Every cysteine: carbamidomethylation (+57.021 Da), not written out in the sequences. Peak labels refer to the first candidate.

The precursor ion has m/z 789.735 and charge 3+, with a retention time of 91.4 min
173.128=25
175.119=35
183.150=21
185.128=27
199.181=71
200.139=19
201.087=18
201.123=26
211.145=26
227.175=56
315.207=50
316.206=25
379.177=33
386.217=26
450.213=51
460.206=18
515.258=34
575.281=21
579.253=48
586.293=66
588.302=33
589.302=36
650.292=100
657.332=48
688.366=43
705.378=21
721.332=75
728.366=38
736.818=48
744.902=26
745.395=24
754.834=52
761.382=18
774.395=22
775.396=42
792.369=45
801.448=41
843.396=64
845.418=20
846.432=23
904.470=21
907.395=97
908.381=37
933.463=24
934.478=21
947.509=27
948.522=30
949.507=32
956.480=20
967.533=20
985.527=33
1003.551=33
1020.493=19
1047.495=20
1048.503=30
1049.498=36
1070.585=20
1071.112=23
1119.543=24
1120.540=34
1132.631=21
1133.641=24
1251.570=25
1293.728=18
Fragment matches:
175.119 → y1
379.177 → y3
450.213 → y4
579.253 → y5
650.292 → y6
721.332 → y7
792.369 → y8
907.395 → y9
1251.570 → y13
227.175 → b2
688.366 → b6
801.448 → b7
1003.551 → b9
386.217 → y4-CH4SO
515.258 → y5-CH4SO
586.293 → y6-CH4SO
657.332 → y7-CH4SO
728.366 → y8-CH4SO
843.396 → y9-CH4SO
956.480 → y10-CH4SO
985.527 → b9-H2O
199.181 → a2
Putative peptide: LIFGQEITTLGSSLDAAAEAGM[Oxidation]R
Probability: 99%
Runners-up: none found
Modifications: oxidation on M22
Explained intensity: 49%
Backbone bonds with an ion: 13 of 22
Protein: Kinase (Esi_0030_0140, D8LKK9)
Location: 90-112
Organism: Ectocarpus siliculosus
Order not shown by the fragments: F3-E6, G11-L14, G21-M22

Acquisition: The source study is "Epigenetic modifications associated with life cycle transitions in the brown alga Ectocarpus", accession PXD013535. Species sampled: Ectocarpus siliculosus. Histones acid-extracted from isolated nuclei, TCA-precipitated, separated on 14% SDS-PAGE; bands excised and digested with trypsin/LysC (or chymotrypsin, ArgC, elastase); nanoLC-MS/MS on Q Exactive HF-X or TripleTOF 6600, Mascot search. Experimental condition: strain: Ec32; material: histones from isolated nuclei; extract: acid-extracted histones, SDS-PAGE gel band, protease digest. The proteins underwent trypsin digestion. MS2 spectra: HCD, acquired on Q Exactive HF-X.